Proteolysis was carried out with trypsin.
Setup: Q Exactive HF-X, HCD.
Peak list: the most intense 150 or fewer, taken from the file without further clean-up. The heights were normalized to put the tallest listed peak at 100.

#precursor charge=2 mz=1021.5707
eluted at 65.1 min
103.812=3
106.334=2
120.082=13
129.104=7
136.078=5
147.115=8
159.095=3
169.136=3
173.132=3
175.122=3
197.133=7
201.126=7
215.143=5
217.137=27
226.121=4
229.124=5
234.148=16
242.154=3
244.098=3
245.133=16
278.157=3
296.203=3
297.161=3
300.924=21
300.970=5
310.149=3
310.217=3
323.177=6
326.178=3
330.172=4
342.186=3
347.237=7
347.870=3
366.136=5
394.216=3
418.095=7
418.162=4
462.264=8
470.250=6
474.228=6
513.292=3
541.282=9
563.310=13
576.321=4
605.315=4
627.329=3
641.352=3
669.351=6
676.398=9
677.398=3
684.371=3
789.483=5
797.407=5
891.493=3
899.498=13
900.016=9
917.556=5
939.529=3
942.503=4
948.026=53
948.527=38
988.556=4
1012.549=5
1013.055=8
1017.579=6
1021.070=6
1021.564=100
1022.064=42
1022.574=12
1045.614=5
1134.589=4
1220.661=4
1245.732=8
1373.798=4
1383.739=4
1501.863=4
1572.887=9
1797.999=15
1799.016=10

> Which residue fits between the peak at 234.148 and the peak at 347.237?
The step is 113.089; leucine or isoleucine (L/I) has residue mass 113.084 and matches it.

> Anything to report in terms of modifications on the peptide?
No.

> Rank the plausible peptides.
FPPQAQQSIQQLLTDISK (0.90)

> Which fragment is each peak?
y1 at 147.115, y2 at 234.148, y3 at 347.237, y4 at 462.264, y5 at 563.310, y6 at 676.398, y7 at 789.483, y9 at 1045.614, y11 at 1245.732, y12 at 1373.798, y14 at 1572.887, y16 at 1797.999, y16(2+) at 899.498, y17(2+) at 948.026, b2 at 245.133, b3 at 342.186, b4 at 470.250, b5 at 541.282, b6 at 669.351, b7 at 797.407, y1-H2O at 129.104, a2 at 217.137, a5 at 513.292, a6 at 641.352, precursor-H2O(2+) at 1012.549, precursor-NH3(2+) at 1013.055, precursor(2+) at 1021.564, int. SI-CO at 173.132, int. LT-H2O at 197.133, int. SI at 201.126, int. LT at 215.143, int. PQ at 226.121, int. DI at 229.124, int. IQ at 242.154, int. PQA at 297.161, int. PPQ at 323.177, int. LTD at 330.172, int. PPQA at 394.216, imm(F) at 120.082, y6 iso1 at 677.398, y17(2+) iso1 at 948.527, precursor(2+) iso1 at 1022.064, precursor(2+) iso2 at 1022.574, y16 iso1 at 1799.016

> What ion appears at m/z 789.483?
The ion y7 gives the peak at m/z 789.483; it corresponds to the last 7 residues (LLTDISK), charge 1+.

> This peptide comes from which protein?
AI-2E family transporter (KII88_04315, A0AB35FZD0, Leuconostoc gelidum), residues 212 to 229 (other genes whose proteins hold it: 1).

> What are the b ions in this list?
b2, b3, b4, b5, b6 and b7.